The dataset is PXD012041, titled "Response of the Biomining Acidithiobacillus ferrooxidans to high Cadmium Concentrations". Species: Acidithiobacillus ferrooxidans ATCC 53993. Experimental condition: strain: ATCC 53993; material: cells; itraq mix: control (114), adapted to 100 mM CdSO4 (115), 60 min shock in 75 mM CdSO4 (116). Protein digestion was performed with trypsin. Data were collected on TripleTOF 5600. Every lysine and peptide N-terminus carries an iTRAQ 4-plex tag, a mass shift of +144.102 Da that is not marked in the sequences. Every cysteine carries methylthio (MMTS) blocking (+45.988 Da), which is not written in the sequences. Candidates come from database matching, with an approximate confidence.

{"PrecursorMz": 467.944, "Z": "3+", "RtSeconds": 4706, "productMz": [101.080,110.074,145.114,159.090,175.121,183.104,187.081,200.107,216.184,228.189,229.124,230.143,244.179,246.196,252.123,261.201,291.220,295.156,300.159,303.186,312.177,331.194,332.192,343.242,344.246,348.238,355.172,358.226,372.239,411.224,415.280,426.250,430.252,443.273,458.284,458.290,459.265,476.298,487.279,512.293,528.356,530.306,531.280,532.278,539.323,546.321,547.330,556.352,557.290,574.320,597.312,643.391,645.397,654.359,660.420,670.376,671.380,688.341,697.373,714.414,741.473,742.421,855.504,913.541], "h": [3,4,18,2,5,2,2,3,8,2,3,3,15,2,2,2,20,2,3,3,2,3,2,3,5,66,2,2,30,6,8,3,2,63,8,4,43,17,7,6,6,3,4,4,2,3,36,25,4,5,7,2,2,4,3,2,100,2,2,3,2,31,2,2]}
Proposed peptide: VQALDAIAQGK (confidence 99%)
Molecular formula: C56[13C]6H108N16[15N]2O18 | Monoisotopic mass: 1400.8231 Da | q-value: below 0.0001 | Residues whose order the peaks leave open: none
Matched peaks:
mz,ion
671.380,b5+
348.238,y2+
443.273,b3+
459.265,y3-NH3+
547.330,y4+
742.421,b6+
372.239,b2+
556.352,b4+
291.220,y1+
476.298,y3+
244.179,b1+
458.284,y3-H2O+
216.184,a1+
415.280,a3+
344.246,a2+
654.359,b5-NH3+
714.414,y6-NH3+
426.250,b3-NH3+
530.306,y4-NH3+
660.420,y5+
300.159,int ALD
855.504,b7+
539.323,b4-NH3+
643.391,y5-NH3+